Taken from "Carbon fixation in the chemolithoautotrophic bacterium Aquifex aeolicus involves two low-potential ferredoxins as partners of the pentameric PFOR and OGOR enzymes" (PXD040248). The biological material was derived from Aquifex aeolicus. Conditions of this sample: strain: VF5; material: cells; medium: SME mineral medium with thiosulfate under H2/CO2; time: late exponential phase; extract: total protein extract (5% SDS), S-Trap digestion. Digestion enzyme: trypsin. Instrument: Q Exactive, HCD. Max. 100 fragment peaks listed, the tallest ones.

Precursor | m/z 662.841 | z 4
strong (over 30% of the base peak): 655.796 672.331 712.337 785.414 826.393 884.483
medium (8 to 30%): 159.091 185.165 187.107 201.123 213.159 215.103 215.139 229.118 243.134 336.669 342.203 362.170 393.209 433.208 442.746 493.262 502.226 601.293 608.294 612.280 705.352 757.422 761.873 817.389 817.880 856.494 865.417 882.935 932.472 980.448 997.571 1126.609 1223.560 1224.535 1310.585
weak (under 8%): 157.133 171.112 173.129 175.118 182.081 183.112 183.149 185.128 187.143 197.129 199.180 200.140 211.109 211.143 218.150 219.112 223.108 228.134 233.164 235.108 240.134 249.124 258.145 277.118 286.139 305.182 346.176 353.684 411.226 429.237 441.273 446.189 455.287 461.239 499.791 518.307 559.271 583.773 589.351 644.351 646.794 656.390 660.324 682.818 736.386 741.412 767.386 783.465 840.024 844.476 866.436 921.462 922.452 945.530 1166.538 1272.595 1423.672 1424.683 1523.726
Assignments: b7 = 785.414, b6 = 672.331, b8 = 884.483, y12++ = 655.796, y13++ = 712.337, y15++ = 826.393, y12 = 1310.585, y14++ = 761.873, internal LE = 243.134, y16++ = 882.935, y11++ = 612.280, internal LV-CO = 185.165, internal VLE = 342.203, y2-NH3 = 201.123, b4 = 502.226, b5 = 601.293, internal DV-CO = 187.107, internal LE-CO = 215.139, y9 = 980.448, b8++ = 442.746, b10 = 1126.609, internal LV = 213.159, y11 = 1223.560, a7 = 757.422, internal EV = 229.118, y15-H2O++ = 817.389, y8 = 865.417, internal DV = 215.103, b7++ = 393.209, a8 = 856.494, y15-NH3++ = 817.880, Imm-W = 159.091, y5 = 493.262, y17++ = 932.472, b9 = 997.571, y6 = 608.294, b6++ = 336.669, y13 isotope = 1424.683, y7 = 736.386, y13 = 1423.672, internal EK = 258.145, y2 = 218.150, y10++ = 583.773, y10 = 1166.538, y3 = 305.182, internal EVIS = 429.237, internal AL = 185.128, y12-H2O++ = 646.794, internal AL-CO = 157.133, internal LVLE = 455.287, internal VA = 171.112, y2-H2O = 200.140, internal EK-H2O = 240.134, internal DVA = 286.139, internal VLEV = 441.273, internal EV-H2O = 211.109
Putative peptide: RTEDVALVLEVISGWDEKDSTSAK
Estimated probability: 99%
Mods: none
Chemical formula: C114H186N30O42
Calculated mass: 2647.3341 Da
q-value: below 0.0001
Organism: Aquifex aeolicus